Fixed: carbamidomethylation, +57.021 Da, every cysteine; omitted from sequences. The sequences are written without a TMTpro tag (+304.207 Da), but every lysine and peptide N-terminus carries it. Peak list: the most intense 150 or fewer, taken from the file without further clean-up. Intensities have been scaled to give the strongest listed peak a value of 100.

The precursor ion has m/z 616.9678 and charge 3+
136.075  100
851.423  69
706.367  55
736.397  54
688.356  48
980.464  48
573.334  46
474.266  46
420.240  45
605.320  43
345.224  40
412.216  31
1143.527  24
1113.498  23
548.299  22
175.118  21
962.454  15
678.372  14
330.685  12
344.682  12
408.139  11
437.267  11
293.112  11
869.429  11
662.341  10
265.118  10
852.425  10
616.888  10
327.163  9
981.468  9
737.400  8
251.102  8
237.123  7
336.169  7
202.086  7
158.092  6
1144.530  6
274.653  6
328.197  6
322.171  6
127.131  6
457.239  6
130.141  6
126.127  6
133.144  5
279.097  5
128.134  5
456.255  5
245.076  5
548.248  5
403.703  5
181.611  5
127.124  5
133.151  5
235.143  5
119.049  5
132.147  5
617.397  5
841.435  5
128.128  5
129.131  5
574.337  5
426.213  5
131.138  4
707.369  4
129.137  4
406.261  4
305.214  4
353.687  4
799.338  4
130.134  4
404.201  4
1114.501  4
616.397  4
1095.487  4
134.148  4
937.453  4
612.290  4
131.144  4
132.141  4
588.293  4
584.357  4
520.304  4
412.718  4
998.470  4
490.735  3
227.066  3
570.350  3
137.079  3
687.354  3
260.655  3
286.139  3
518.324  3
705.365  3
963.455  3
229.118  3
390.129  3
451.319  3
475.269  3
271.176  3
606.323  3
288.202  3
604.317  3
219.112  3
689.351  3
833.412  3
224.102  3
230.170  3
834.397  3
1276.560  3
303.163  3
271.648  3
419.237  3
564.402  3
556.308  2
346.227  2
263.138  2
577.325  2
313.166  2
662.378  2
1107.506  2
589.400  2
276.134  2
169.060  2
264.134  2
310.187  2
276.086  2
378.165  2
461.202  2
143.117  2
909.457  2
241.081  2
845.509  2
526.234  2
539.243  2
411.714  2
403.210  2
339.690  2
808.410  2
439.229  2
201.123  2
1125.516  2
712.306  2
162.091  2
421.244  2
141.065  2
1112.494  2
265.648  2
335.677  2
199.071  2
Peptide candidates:
#1 DQGTYEDYVEGLR [near certain]
Elemental formula: C74[13C]7H122N18[15N]2O29
Theoretical neutral mass: 1847.8862 Da
Precursor mass error: -2.5 ppm
Backbone bonds with an ion: 12 of 12
Protein match: Myosin light polypeptide 6 (MYL6, P60660)
Protein positions: 82-94
Species: Homo sapiens
Measured neutral mass: 1847.882 Da
Residues the ladder does not order: none
Peak labels: immonium Y (136.075), y7 (851.423), b4 (706.367), y6 (736.397), b4-H2O (688.356), y8 (980.464), y5 (573.334), y4 (474.266), b1 (420.240), b3 (605.320), y3 (345.224), y9 (1143.527), b7 (1113.498), b2 (548.299), y1 (175.118), y8-H2O (962.454), a4 (678.372), int YED (408.139), int YE (293.112), b5 (869.429), int TY (265.118), y7 iso1 (852.425), y8 iso1 (981.468), y6 iso1 (737.400), int DY-CO (251.102), int TY-CO (237.123), y1-NH3 (158.092), y9 iso1 (1144.530), y3-NH3 (328.197), reporter ion (127.131), y4-NH3 (457.239), reporter ion (130.141), reporter ion (126.127), reporter ion (133.144), int DY (279.097), reporter ion (128.134), y4-H2O (456.255), int ED (245.076), reporter ion (127.124), reporter ion (133.151), int YV-CO (235.143), reporter ion (132.147), a5 (841.435), reporter ion (128.128), reporter ion (129.131), y5 iso1 (574.337), y7²⁺ (426.213), reporter ion (131.138), b4 iso1 (707.369), reporter ion (129.137), cleaved tag (305.214), reporter ion (130.134), b7 iso1 (1114.501), b7-H2O (1095.487), reporter ion (134.148), reporter ion (131.144), reporter ion (132.141), b3-NH3 (588.293), a2 (520.304), b6 (998.470), y8²⁺ (490.735), int ED-H2O (227.066), immonium Y iso1 (137.079), int VEG (286.139), y8-H2O iso1 (963.455), int VE (229.118), int YED-H2O (390.129), y4 iso1 (475.269), y2-NH3 (271.176), b3 iso1 (606.323), y2 (288.202), y7-H2O (833.412), y7-NH3 (834.397), b8 (1276.560), y5-NH3 (556.308), y3 iso1 (346.227), int YV (263.138), a3 (577.325), int DYV (378.165), int VE-CO (201.123), y9-H2O (1125.516), b1 iso1 (421.244)

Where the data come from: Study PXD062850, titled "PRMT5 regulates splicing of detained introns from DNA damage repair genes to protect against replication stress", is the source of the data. The specimen is from Homo sapiens. Conditions of this sample: material: Merkel cell carcinoma cells. Protein digestion was performed with trypsin. Run on Orbitrap Eclipse, fragmented with HCD.